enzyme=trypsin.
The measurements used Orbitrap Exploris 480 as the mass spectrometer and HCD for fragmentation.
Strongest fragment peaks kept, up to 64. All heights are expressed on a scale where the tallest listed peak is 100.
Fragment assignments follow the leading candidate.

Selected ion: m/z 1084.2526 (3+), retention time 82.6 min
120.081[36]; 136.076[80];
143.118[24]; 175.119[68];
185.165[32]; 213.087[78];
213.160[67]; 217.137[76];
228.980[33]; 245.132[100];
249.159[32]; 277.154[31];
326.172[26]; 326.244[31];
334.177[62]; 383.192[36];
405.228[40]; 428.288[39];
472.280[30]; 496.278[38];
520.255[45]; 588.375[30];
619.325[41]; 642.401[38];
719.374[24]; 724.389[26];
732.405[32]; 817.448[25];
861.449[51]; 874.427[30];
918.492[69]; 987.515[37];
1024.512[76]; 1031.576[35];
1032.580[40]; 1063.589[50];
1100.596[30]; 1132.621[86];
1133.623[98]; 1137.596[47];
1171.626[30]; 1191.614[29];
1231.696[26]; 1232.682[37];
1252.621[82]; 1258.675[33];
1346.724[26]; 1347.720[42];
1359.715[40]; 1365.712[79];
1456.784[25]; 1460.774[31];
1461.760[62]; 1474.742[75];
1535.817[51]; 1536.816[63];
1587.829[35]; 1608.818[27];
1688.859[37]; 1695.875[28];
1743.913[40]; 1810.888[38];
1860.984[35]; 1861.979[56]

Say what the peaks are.
immonium Y 136.076, a2 143.118, y1 175.119, internal LPD 326.172, b3 334.177, internal GLPD 383.192, y3 405.228, internal PDIGI 496.278, y4 520.255, y5 619.325, b8 719.374, y6 732.405, y7 861.449, y8 1024.512, y19-H2O(2+) 1063.589, y9 1137.596, y10 1252.621, y11 1365.712, y12-H2O 1460.774, y12-NH3 1461.760, y13 1535.817, y13+i 1536.816, y16 1860.984, y16+i 1861.979

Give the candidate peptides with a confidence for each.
{"AVYLSGGALTSSLGLPDIGIIDLYELVDMVR": 0.99}
Likely interfering peptide: MLIDSFNDVTITNDGATIVK, 2+, precursor 1084.04. Ions: b2 245.132, y6 588.375, y8 817.448, y9 918.492, y10 1031.576, y11 1132.621, y12 1231.696, y13 1346.724